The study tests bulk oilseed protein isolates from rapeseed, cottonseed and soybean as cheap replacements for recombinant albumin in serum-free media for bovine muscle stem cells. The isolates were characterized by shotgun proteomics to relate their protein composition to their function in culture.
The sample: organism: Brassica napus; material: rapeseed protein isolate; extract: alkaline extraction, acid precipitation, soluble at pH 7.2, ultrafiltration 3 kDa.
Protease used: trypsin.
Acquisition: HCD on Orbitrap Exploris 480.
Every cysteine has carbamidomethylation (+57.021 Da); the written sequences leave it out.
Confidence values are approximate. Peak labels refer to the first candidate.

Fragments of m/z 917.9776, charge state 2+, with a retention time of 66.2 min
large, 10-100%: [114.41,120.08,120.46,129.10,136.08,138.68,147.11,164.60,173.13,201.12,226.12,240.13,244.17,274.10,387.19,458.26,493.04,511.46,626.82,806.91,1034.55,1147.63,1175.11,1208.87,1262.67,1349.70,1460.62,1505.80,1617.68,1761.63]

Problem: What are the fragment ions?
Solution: 120.08 immonium F | 129.10 y1-H2O | 147.11 y1 | 173.13 a2 | 201.12 b2 | 244.17 y2 | 274.10 int SEG | 387.19 b4 | 1034.55 y9 | 1147.63 y10 | 1262.67 y11 | 1349.70 y12 | 1505.80 y14

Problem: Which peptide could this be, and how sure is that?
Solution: LSEGVSDLDSFLQSLPK [high]

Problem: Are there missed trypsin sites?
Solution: Count: 0.

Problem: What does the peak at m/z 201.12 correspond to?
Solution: m/z 201.12: b2, the first 2 residues (LS), charge 1+.